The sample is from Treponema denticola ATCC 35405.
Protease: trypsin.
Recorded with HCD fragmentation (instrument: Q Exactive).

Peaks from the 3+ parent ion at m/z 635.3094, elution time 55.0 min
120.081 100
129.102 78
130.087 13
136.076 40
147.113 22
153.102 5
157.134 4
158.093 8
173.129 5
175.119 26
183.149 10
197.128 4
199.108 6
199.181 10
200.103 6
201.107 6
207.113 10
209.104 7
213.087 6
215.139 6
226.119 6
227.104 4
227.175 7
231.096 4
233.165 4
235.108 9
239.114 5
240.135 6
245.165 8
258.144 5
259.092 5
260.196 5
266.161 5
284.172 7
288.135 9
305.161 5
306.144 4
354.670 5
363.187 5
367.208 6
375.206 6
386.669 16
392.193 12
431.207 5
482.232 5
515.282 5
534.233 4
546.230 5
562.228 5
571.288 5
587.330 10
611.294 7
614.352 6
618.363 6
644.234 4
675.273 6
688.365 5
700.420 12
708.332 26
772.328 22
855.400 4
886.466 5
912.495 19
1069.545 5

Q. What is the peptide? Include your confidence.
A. EELKELSGVFPEDM[Oxidation]HK 0.99

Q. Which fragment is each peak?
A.
immonium F 120.081
y1-H2O 129.102
y1-NH3 130.087
y1 147.113
a2 231.096
int. LSG-H2O 240.135
int. LSG 258.144
b2 259.092
y2-H2O 266.161
y2 284.172
y6-CH4SO++ 354.670
b6-NH3++ 363.187
y3-CH4SO 367.208
y6++ 386.669
y3 431.207
y4-CH4SO 482.232
y4 546.230
b5-H2O 611.294
y5 675.273
y6-CH4SO 708.332
y6 772.328
y7-CH4SO 855.400

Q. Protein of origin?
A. Isoleucine--tRNA ligase (ileS, Q73JB2), residues 511 to 526.

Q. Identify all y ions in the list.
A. y1, y2, y3, y4, y5 and y6.

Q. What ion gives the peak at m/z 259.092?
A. At m/z 259.092 the ion is b2, which denotes the first 2 residues (EE), charge 1+.

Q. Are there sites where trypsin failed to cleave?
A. Number missed: 1, directly after K4.